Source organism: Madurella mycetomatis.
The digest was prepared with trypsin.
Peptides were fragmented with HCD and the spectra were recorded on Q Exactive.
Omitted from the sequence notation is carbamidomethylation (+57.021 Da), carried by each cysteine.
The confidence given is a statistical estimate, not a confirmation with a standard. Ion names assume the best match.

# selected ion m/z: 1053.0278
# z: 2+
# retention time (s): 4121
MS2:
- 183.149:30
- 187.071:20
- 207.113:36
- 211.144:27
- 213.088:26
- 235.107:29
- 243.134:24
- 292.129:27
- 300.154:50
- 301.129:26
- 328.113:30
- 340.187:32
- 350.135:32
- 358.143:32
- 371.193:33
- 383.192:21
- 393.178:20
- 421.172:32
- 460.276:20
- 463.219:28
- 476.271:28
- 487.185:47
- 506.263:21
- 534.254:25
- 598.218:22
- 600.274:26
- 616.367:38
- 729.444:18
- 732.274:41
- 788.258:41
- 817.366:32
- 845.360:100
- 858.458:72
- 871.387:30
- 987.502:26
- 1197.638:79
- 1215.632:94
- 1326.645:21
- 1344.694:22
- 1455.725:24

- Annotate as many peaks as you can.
  207.11 [a2], 235.11 [b2], 292.13 [b3], 300.15 [int. GEL], 350.14 [int. YGE], 358.14 [int. PEM], 371.19 [int. GVDV], 393.18 [a4], 421.17 [b4], 460.28 [y4], 463.22 [int. YGEL], 487.19 [int. EPEM], 506.26 [a5], 534.25 [b5], 616.37 [y6], 729.44 [y7], 1215.63 [y11]

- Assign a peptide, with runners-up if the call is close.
  AYGELVQEPEMELGVDVVK 0.99